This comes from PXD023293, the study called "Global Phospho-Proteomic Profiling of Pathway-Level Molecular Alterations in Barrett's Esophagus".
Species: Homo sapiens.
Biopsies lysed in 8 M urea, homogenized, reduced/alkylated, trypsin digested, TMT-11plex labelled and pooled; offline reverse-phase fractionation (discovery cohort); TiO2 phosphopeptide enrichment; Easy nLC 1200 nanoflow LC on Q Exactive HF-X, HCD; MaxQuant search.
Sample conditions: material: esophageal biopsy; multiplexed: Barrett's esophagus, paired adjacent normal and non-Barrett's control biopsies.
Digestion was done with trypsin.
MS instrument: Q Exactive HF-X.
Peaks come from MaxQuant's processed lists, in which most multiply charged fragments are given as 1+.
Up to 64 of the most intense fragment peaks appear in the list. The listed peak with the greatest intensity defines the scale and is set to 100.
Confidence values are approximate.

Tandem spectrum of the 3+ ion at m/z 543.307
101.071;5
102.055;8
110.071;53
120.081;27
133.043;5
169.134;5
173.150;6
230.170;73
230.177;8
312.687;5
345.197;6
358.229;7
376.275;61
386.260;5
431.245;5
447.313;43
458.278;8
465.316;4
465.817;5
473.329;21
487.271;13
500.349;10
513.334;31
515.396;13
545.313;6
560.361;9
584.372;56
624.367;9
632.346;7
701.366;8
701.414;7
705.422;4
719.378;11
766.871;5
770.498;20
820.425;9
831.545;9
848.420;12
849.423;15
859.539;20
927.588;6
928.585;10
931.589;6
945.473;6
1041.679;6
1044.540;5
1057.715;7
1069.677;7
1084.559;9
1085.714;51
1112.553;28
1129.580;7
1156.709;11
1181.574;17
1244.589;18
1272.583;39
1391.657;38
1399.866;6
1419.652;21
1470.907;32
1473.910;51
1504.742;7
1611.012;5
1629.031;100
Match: (+229.16)-DLSSSEPVHAK(+229.16) (confidence 99%)
Modifications: a TMT 6/10/11-plex tag on the N-terminus and a TMT 6/10/11-plex tag on K11 | Elemental formula: C65[13C]8H120N16[15N]2O23 | Theoretical neutral mass: 1626.8983 Da | Backbone bonds with an ion: 10 of 10 | From protein: Nucleolar complex protein 3 homolog (NOC3L, Q8WTT2) | Position in protein: 113-123 | Protein's organism: Homo sapiens | Observed mass: 1626.899 Da
Assigned peaks: 102.055 (Imm-E), 110.071 (Imm-H), 230.170 (intact tag), 345.197 (b1+), 376.275 (y1+), 447.313 (y2+), 458.278 (b2+), 545.313 (b3+), 584.372 (y3+), 632.346 (b4+), 701.366 (b5-H2O+), 719.378 (b5+), 820.425 (a6+), 848.420 (b6+), 945.473 (b7+), 1044.540 (b8+)